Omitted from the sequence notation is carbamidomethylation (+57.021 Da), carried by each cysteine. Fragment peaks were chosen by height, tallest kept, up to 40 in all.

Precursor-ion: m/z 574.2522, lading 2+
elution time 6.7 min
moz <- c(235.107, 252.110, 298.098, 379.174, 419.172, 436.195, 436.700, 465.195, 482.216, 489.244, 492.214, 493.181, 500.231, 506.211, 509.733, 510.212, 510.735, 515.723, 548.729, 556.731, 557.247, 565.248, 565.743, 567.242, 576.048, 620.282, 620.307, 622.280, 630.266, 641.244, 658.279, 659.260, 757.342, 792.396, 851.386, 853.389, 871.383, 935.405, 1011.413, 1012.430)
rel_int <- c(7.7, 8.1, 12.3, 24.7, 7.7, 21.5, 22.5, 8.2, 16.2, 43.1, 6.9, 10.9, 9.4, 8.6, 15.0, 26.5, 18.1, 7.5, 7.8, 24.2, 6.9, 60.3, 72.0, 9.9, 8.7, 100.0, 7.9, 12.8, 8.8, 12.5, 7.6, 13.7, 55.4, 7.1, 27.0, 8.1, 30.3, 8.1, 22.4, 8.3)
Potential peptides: {"EFNHMQGER": "99%"}
Mass error: +1.9 ppm | Backbone bonds with an ion: 5 of 8 | Neutral mass: 1146.490 Da
Identified fragments: internal-NH = 252.110; y6++ = 379.174; y7++ = 436.195; y7++ isotope = 436.700; y4+ = 489.244; y8++ = 509.733; b4-H2O+ = 510.212; parent-H2O++ = 565.248; parent-NH3++ = 565.743; y5+ = 620.282; b5-H2O+ = 641.244; b5+ = 659.260; y6+ = 757.342; y7+ = 871.383

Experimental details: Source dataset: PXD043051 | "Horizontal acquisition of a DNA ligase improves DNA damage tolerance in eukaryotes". Material from Adineta vaga was analysed. Recorded for this sample: material: whole animal soluble protein extract. Cleaved with trypsin. MS/MS acquired on timsTOF Pro.